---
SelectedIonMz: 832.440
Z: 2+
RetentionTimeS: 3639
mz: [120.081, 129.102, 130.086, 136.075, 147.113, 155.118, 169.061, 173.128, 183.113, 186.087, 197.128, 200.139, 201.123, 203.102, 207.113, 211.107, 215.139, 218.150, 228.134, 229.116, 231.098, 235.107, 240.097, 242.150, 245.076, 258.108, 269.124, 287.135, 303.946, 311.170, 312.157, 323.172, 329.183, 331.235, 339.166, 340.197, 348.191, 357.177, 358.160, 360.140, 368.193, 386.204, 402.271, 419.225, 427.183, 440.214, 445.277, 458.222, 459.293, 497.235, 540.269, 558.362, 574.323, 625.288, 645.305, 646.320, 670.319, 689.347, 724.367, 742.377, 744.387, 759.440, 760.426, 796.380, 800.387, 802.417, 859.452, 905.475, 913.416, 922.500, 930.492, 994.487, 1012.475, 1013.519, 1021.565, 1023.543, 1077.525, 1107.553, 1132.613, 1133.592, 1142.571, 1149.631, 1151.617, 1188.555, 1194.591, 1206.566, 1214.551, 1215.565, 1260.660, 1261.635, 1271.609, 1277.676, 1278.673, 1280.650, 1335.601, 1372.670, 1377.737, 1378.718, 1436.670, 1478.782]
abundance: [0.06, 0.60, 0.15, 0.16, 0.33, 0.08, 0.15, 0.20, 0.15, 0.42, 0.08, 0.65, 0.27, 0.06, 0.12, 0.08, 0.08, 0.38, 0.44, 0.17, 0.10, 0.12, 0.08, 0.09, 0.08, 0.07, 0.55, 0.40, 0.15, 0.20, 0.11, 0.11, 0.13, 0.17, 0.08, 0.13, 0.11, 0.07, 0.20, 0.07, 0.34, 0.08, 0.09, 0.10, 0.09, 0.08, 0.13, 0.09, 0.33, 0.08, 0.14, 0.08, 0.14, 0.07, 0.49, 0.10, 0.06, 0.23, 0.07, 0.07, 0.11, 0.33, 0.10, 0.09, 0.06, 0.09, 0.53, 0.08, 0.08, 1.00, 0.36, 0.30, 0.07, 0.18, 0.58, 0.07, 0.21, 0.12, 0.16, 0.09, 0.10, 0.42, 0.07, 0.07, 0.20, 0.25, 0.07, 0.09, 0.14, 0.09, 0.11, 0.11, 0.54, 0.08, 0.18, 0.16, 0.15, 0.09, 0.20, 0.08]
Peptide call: GQTVQ[Deamidated]QVYNSVGALAK
Assignment confidence: 98%
Competing matches: none in contention
Mods: deamidation on Q5
Formula: C72H118N20O25
Cleavages seen: 13 of 15
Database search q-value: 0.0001
Neutral mass: 1662.865 Da
Residues whose order the peaks leave open: G1-Q2, N9-S10
Peak annotations:
- y9, 922.50
- y2-18, 200.14
- y1-18, 129.10
- y10, 1021.57
- b3-18, 269.12
- y12, 1278.67
- internal-QV, 228.13
- y11, 1149.63
- b2, 186.09
- b3, 287.14
- y2, 218.15
- b4-18, 368.19
- y1, 147.11
- y5, 459.29
- y8, 759.44
- y2-17, 201.12
- internal-QTV-18, 311.17
- internal-VQ[Deamidated], 229.12
- y3, 331.24
- immonium Y, 136.08
- y11-17, 1132.61
- y13, 1377.74
- y1-17, 130.09
- b2-17, 169.06
- y12-18, 1260.66
- internal-QTV, 329.18
- y4, 402.27
- internal-QTVQ[Deamidated], 458.22
- internal-GAL, 242.15
- y12-17, 1261.64
- y6, 558.36
- b4, 386.20
- y9-17, 905.48
- y14, 1478.78
- b5-18, 497.24
- internal-Q[Deamidated]Q, 258.11
- b7, 742.38
- b6-18, 625.29
- b11-17, 1188.56
- internal-VQ[Deamidated]Q, 357.18
- b7-18, 724.37

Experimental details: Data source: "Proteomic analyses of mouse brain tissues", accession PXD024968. The sample was prepared from Mus musculus. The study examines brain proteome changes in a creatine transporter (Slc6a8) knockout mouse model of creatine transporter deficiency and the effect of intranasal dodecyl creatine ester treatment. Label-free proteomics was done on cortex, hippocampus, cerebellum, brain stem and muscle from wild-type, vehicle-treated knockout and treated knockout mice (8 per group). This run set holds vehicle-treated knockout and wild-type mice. Enzyme: trypsin. Fragment spectra were generated by HCD and measured on Q Exactive HF.